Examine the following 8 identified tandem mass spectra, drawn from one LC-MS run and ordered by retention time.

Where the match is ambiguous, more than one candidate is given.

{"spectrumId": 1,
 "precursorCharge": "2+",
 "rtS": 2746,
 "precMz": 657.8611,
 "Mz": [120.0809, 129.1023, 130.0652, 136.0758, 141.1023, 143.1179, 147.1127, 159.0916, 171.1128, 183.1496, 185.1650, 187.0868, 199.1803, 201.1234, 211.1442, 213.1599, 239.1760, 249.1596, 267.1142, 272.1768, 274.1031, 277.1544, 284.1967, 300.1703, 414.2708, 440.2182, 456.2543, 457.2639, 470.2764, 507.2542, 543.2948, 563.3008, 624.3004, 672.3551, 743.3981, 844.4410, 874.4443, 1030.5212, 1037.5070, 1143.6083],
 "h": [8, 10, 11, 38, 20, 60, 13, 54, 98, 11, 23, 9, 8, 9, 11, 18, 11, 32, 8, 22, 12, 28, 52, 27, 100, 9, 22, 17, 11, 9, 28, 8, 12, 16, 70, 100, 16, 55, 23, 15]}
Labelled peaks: 147.1127 = y(1), 414.2708 = y(4), 672.3551 = y(6), 743.3981 = y(7), 844.4410 = y(8), 1030.5212 = y(9), 1143.6083 = y(10), 171.1128 = b(2), 284.1967 = b(3), 470.2764 = b(4), 129.1023 = y(1)-H2O, 507.2542 = y(9)-NH3(2+), 563.3008 = y(10)-H2O(2+), 143.1179 = a(2), 185.1650 = internal-VL-CO, 213.1599 = internal-VL, 272.1768 = internal-LW-CO, 300.1703 = internal-LW, 159.0916 = imm. W
Top hit: AVLWTAEEPGLK via the M+1 peak 0.99

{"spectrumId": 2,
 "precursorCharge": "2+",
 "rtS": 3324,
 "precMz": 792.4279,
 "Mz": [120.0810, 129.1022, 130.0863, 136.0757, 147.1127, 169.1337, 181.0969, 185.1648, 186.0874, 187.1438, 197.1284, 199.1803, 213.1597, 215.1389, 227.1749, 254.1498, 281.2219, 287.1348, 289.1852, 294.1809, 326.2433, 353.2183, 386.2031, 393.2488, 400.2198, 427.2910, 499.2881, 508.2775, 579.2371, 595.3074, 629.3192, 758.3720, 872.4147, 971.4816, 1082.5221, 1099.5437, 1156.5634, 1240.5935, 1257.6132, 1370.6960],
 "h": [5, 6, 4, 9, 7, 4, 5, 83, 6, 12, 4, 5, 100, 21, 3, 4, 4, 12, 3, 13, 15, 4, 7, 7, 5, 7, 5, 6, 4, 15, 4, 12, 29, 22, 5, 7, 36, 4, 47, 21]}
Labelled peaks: 147.1127 = y(1), 294.1809 = y(2), 393.2488 = y(3), 508.2775 = y(4), 595.3074 = y(5), 758.3720 = y(6), 872.4147 = y(7), 971.4816 = y(8), 1099.5437 = y(9), 1156.5634 = y(10), 1257.6132 = y(11), 1370.6960 = y(12), 213.1597 = b(2), 326.2433 = b(3), 427.2910 = b(4), 129.1022 = y(1)-H2O, 130.0863 = y(1)-NH3, 1082.5221 = y(9)-NH3, 1240.5935 = y(11)-NH3, 185.1648 = a(2), 186.0874 = internal-GQ, 187.1438 = internal-IT-CO, 197.1284 = internal-IT-H2O, 199.1803 = internal-II-CO, 215.1389 = internal-IT, 227.1749 = internal-II, 287.1348 = internal-TGQ, 386.2031 = internal-TGQV, 400.2198 = internal-ITGQ, 120.0810 = imm. F, 136.0757 = imm. Y
Top hit: VIITGQVNYSDVFK via the M+1 peak 0.99

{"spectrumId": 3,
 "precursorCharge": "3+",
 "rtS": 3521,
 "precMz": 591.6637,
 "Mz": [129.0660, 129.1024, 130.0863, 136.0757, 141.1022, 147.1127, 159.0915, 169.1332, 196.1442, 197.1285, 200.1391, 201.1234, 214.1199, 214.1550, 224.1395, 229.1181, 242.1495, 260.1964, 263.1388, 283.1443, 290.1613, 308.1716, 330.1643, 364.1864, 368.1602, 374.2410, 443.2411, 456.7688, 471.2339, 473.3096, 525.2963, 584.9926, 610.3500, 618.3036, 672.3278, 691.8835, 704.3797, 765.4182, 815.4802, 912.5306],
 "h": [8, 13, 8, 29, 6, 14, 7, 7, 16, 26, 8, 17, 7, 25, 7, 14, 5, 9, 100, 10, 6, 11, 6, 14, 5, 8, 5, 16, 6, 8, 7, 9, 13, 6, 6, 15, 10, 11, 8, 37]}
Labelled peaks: 147.1127 = y(1), 260.1964 = y(2), 374.2410 = y(3), 473.3096 = y(4), 815.4802 = y(7), 912.5306 = y(8), 456.7688 = y(8)(2+), 525.2963 = y(9)(2+), 610.3500 = y(11)(2+), 691.8835 = y(12)(2+), 765.4182 = y(13)(2+), 242.1495 = b(2), 129.1024 = y(1)-H2O, 130.0863 = y(1)-NH3, 224.1395 = b(2)-H2O, 704.3797 = b(6)-H2O, 214.1550 = a(2), 584.9926 = p-H2O(3+), 214.1199 = internal-VN, 308.1716 = internal-GLH, 368.1602 = internal-FYG, 471.2339 = internal-YGLH, 136.0757 = imm. Y, 159.0915 = imm. W
Top hit: QIFYGLHPGWVVNLK via the M+2 peak 0.99

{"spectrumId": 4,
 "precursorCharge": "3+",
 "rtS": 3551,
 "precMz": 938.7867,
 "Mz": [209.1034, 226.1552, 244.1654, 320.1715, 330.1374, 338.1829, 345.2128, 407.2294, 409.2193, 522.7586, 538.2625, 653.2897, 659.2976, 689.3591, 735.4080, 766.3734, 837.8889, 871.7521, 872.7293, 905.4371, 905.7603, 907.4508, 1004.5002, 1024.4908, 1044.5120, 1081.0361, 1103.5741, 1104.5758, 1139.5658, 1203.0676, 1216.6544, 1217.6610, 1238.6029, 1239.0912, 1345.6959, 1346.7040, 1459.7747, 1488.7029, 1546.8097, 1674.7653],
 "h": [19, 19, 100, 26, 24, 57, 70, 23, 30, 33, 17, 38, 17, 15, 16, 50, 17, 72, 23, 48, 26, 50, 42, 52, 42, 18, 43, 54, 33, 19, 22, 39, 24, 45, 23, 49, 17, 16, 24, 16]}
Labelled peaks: 244.1654 = y(2), 407.2294 = y(3), 735.4080 = y(6), 907.4508 = y(8), 1044.5120 = y(9), 522.7586 = y(9)(2+), 1488.7029 = y(13), 1674.7653 = y(14), 837.8889 = y(14)(2+), 1024.4908 = y(17)(2+), 1081.0361 = y(18)(2+), 1203.0676 = y(20)(2+), 871.7521 = y(22)(3+), 338.1829 = b(3), 409.2193 = b(4), 538.2625 = b(5), 653.2897 = b(6), 766.3734 = b(7), 1139.5658 = b(10), 226.1552 = y(2)-H2O, 320.1715 = b(3)-H2O, 209.1034 = internal-HA
Top hit: VTHAEDLPYLWEDSLHGDLSQYPK via the M+1 peak 0.99

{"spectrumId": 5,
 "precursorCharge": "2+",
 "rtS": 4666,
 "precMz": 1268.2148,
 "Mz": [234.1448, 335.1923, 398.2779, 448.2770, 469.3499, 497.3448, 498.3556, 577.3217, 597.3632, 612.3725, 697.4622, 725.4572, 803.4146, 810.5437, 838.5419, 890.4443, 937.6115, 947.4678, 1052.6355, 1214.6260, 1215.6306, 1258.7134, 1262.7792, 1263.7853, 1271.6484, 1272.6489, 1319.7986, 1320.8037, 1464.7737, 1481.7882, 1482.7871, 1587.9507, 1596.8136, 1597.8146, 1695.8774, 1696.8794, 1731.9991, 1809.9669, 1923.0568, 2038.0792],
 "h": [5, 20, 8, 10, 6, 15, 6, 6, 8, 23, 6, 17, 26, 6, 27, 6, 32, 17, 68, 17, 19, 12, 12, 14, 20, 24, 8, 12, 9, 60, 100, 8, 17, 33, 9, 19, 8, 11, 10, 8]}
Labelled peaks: 234.1448 = y(2), 335.1923 = y(3), 448.2770 = y(4), 577.3217 = y(5), 803.4146 = y(7), 890.4443 = y(8), 947.4678 = y(9), 1214.6260 = y(12), 1271.6484 = y(13), 1481.7882 = y(15), 1596.8136 = y(16), 1695.8774 = y(17), 398.2779 = b(4), 497.3448 = b(5), 612.3725 = b(6), 725.4572 = b(7), 838.5419 = b(8), 937.6115 = b(9), 1052.6355 = b(10), 1262.7792 = b(12), 1319.7986 = b(13), 469.3499 = a(5), 697.4622 = a(7), 810.5437 = a(8), 1215.6306 = y(12) 13C, 1263.7853 = b(12) 13C, 1272.6489 = y(13) 13C, 1320.8037 = b(13) 13C, 1482.7871 = y(15) 13C, 1597.8146 = y(16) 13C, 1696.8794 = y(17) 13C
Top hit: KLGVVDLLVDPLGPGLGSPEEITSK via the M+2 peak 0.99

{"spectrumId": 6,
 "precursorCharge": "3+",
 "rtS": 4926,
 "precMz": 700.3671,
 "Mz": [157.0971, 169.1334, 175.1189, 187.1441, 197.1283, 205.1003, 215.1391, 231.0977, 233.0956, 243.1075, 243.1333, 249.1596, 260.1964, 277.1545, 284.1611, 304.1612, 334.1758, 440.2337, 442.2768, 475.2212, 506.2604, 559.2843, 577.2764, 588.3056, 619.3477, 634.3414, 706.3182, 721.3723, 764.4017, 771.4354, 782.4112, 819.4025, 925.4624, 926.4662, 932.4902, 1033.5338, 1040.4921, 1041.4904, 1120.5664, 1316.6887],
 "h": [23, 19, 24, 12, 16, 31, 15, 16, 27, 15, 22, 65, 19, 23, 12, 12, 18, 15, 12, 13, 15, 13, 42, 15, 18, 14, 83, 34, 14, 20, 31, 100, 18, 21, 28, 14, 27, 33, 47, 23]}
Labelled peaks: 175.1189 = y(1), 304.1612 = y(2), 577.2764 = y(4), 706.3182 = y(5), 819.4025 = y(6), 932.4902 = y(7), 1033.5338 = y(8), 1120.5664 = y(9), 1316.6887 = y(11), 277.1545 = b(2), 334.1758 = b(3), 619.3477 = b(6), 782.4112 = b(7), 764.4017 = b(7)-H2O, 249.1596 = a(2), 169.1334 = internal-PV-CO, 187.1441 = internal-LT-CO, 197.1283 = internal-PV, 215.1391 = internal-LT, 243.1333 = internal-LE, 284.1611 = internal-PVS
Top hit: YIGLTAYPVSTLLEC[Carbamidomethyl]IER via the M+1 peak 0.99

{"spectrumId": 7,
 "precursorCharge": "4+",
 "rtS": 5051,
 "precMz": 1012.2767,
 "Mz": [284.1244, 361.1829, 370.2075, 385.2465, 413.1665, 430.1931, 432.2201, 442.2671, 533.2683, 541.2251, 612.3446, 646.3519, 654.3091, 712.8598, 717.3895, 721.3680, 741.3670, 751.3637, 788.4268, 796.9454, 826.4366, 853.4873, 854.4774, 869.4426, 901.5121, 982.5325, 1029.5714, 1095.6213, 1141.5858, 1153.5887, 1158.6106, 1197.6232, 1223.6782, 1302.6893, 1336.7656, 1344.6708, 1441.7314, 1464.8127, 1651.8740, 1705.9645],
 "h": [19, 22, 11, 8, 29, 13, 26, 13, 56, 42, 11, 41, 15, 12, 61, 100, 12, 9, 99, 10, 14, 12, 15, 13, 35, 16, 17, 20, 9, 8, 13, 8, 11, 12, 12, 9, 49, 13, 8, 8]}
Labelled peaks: 361.1829 = y(3), 432.2201 = y(4), 533.2683 = y(5), 646.3519 = y(6), 717.3895 = y(7), 788.4268 = y(8), 901.5121 = y(9), 1029.5714 = y(10), 1158.6106 = y(11), 1344.6708 = y(13), 1441.7314 = y(14), 721.3680 = y(14)(2+), 1651.8740 = y(16), 826.4366 = y(16)(2+), 854.4774 = b(7), 982.5325 = b(8), 1095.6213 = b(9), 1223.6782 = b(10), 1336.7656 = b(11), 1464.8127 = b(12), 796.9454 = b(13)(2+), 1705.9645 = b(14), 853.4873 = b(14)(2+), 1197.6232 = b(20)(2+), 1302.6893 = b(22)(2+), 1141.5858 = y(11)-NH3, 712.8598 = y(14)-NH3(2+), 284.1244 = internal-PGE, 370.2075 = internal-QIQ, 413.1665 = internal-PGEE, 541.2251 = internal-PGEEQ, 654.3091 = internal-PGEEQL
Top hit: ILKPC[Carbamidomethyl]EIQIQLQQILDDESEPLPGEEQLAALTAGER via the M+1 peak 0.99

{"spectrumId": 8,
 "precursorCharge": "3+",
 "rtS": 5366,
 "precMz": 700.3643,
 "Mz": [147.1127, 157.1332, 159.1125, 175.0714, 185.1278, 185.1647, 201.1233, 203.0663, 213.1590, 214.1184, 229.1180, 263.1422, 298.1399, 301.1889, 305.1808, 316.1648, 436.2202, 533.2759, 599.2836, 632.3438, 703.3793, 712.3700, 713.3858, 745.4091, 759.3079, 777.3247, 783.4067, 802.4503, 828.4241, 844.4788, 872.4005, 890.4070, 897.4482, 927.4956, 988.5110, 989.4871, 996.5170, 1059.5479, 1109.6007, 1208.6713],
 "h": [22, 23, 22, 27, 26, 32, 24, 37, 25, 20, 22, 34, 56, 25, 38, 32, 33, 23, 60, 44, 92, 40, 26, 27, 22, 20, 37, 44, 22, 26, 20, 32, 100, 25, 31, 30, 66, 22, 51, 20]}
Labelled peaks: 147.1127 = y(1), 305.1808 = y(3), 436.2202 = y(4), 599.2836 = y(5), 712.3700 = y(6), 783.4067 = y(7), 897.4482 = y(8), 996.5170 = y(9), 1109.6007 = y(10), 1208.6713 = y(11), 203.0663 = b(2), 777.3247 = b(8), 890.4070 = b(9), 989.4871 = b(10), 201.1233 = y(2)-NH3, 298.1399 = b(3)-H2O, 759.3079 = b(8)-H2O, 872.4005 = b(9)-H2O, 175.0714 = a(2), 157.1332 = internal-AL-CO, 185.1278 = internal-AL, 185.1647 = internal-LV-CO, 213.1590 = internal-LV, 214.1184 = internal-VN
Top hit: DSLSSDTALVLVNALYMSAK via the M+1 peak 0.99

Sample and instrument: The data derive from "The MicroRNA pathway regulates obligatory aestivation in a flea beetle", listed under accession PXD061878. Sample origin: Psylliodes chrysocephalus. Recorded for this sample: material: whole body, adult females (pool of 4). Proteolysis: trypsin. The peptide ions were fragmented by HCD; the mass spectrometer was Q Exactive.